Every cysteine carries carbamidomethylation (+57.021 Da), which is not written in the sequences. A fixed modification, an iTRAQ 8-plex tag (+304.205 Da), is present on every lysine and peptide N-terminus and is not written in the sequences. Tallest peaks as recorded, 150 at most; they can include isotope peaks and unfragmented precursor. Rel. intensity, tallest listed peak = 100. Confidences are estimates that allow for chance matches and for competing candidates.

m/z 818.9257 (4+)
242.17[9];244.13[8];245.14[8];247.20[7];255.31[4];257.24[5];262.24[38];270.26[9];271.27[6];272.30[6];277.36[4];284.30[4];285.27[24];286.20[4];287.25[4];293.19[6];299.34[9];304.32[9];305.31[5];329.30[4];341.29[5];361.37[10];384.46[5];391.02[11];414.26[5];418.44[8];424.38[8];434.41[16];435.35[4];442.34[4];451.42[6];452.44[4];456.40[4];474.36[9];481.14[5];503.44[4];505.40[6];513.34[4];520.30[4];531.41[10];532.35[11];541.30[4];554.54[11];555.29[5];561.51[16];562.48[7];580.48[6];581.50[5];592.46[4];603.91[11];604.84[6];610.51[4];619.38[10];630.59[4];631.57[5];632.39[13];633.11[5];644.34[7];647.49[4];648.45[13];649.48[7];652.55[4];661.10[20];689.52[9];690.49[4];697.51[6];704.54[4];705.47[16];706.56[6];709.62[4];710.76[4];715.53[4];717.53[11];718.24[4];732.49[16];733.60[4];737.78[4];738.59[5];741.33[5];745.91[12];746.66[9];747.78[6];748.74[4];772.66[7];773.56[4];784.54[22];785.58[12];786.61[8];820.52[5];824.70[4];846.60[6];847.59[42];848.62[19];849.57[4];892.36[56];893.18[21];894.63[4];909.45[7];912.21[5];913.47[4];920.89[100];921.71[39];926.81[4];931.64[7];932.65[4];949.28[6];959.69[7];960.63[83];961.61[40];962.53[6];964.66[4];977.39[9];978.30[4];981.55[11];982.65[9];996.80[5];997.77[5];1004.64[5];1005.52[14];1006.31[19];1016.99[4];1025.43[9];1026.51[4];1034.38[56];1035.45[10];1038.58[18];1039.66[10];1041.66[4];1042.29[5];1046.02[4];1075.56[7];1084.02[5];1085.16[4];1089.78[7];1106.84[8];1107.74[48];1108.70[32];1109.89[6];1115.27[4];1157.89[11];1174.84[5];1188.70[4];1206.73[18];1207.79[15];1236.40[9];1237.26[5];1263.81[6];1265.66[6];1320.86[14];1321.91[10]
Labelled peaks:
262.24: y2 +SR
361.37: y3 +V
474.36: y4 +L
561.51: y5 +S
648.45: y6 +S
705.47: y7 +G
931.64: y9 +EP
892.36: y17^2
920.89: y18^2 +G
977.39: y19^2 +I
1034.38: y21^2 +GG
434.41: b1 +E
505.40: b2 +A
619.38: b4 +GG
732.49: b5 +I
847.59: b6 +D
960.63: b7 +L
1107.74: b8 +F
1206.73: b9 +V
1320.86: b11 +GG
1236.40: b22^2
456.40: y4-H2O
784.54: y8-H2O
632.39: y12^2 or b10^2
1005.52: y20^2 or b18^2
435.35: b1 M+1
649.48: y6 M+1
706.56: y7 M+1
733.60: b5 M+1
785.58: y8-H2O M+1
848.62: b6 M+1
961.61: b7 M+1
1108.70: b8 M+1
1207.79: b9 M+1
1321.91: b11 M+1
Suggested sequence: EAGGIDLFVGGIGPDGHIAFNEPGSSLVSR 0.99
Mods: only the fixed ones
Molecular formula: C138[13C]7H226N39[15N]O46
Calculated mass: 3271.6780 Da
Mass error: -1.3 ppm
Intensity explained: 50%
Backbone bonds with an ion: 19 of 29
Precursor neutral mass: 3271.674 Da

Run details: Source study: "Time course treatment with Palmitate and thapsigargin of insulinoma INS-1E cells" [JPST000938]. Derived from Rattus rattus. Sample conditions: material: INS-1E insulinoma cells; strain: INS-1E. Protease for the digest: trypsin. Precursors were fragmented using CID; instrument: LTQ Orbitrap Velos. Fragment masses are of low resolution, good to about 0.5 m/z.